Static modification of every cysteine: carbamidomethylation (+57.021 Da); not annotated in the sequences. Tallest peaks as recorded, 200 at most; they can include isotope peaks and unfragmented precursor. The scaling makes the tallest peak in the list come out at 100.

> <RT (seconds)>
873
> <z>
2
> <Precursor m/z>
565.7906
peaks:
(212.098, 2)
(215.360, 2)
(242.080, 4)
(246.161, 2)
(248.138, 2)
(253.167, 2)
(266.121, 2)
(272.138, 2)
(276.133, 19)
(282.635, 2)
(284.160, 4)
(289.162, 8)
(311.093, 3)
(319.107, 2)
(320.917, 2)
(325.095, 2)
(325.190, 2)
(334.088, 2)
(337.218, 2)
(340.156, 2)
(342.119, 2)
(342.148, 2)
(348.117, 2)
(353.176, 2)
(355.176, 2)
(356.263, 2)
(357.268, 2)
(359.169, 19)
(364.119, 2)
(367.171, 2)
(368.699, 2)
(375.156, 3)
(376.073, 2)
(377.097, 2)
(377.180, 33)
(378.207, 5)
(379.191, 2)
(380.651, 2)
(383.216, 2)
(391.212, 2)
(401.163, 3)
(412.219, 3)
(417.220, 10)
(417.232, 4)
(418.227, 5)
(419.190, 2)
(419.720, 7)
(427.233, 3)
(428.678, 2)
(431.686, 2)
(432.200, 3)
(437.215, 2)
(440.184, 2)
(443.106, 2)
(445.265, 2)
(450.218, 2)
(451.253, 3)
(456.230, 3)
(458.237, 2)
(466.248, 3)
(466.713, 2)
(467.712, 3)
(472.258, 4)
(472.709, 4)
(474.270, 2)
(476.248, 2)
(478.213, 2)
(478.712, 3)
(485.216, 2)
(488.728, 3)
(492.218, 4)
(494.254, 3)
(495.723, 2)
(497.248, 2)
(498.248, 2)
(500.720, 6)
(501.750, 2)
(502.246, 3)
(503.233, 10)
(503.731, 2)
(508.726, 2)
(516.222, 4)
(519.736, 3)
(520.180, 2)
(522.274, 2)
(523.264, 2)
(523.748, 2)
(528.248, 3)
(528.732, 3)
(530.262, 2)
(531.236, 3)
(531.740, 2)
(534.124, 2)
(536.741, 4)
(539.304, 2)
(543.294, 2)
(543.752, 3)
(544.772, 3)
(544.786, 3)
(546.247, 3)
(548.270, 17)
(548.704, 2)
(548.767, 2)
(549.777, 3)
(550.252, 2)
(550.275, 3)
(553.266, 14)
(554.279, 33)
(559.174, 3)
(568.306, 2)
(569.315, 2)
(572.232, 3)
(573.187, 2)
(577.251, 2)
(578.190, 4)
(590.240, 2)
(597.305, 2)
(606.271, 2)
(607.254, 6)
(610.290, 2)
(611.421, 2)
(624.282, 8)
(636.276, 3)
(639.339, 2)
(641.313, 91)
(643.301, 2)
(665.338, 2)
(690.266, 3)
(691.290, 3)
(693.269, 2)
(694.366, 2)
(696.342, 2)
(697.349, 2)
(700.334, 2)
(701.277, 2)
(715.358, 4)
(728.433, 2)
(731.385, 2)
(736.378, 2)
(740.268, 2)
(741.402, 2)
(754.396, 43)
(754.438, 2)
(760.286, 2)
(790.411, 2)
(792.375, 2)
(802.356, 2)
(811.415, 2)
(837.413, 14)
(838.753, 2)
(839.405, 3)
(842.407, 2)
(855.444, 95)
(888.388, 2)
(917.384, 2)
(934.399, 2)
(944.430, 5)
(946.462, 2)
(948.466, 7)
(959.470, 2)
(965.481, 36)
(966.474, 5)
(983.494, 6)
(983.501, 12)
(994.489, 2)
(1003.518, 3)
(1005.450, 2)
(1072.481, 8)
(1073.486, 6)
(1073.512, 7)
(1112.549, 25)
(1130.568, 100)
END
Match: FQTISHQNR
Probability: 0.99
Theoretical neutral mass: 1129.5629 Da
Mass error: +3.4 ppm
Backbone bonds with an ion: 7 of 8
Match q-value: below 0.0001
Protein match: Carboxypeptidase S (CCNA_00773, A0A0H3C6J6)
Residues: 63-71
Observed mass: 1129.567 Da
Order taken from the database: N8-R9
Ion assignments:
248.138 → a2+
272.138 → y2-NH3+
276.133 → b2+
289.162 → y2+
359.169 → b3-H2O+
368.699 → y6-H2O++
377.180 → b3+
417.220 → y3+
418.227 → y3+ 13C
472.258 → b4-H2O+
554.279 → y4+
624.282 → y5-NH3+
641.313 → y5+
696.342 → b6-H2O+
697.349 → b6-H2O+ 13C
736.378 → y6-H2O+
754.396 → y6+
842.407 → b7+
855.444 → y7+
983.501 → y8+
1130.568 → p+

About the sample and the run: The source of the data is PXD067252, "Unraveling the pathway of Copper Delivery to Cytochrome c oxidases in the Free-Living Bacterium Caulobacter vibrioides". Material from Caulobacter vibrioides NA1000 was analysed. Experimental condition: strain: NA1000; material: whole cells. Proteins were subjected to digestion with trypsin. The mass spectrometer was timsTOF Pro.